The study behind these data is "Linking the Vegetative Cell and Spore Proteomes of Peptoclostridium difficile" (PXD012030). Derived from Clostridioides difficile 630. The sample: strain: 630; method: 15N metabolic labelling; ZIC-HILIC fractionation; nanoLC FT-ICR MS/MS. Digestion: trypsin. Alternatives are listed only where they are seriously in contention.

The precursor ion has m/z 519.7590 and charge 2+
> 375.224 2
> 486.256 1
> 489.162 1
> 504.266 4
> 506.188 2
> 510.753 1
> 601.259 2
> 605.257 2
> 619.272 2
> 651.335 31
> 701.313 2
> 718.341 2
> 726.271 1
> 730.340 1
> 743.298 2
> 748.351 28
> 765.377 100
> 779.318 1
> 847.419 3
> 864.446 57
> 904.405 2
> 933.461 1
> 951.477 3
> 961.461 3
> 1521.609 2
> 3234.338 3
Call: SSVNFEDLK
ID confidence: 0.99
Modifications: none
Calculated mass: 1037.5029 Da
Mass error: +0.5 ppm
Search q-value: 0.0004
Source protein: Uncharacterized protein (CD630_26871, F3Y5V5)
Position in protein: 2-10
Protein's organism: Clostridioides difficile
Order not shown by the fragments: L8-K9
Fragment assignments: y3 at 375.224; y4-H2O at 486.256; y4 at 504.266; int NFED at 506.188; precursor-H2O^2 at 510.753; y5 at 651.335; y6-NH3 at 748.351; y6 at 765.377; b7 at 779.318; y7-NH3 at 847.419; y7 at 864.446; y8-H2O at 933.461; y8 at 951.477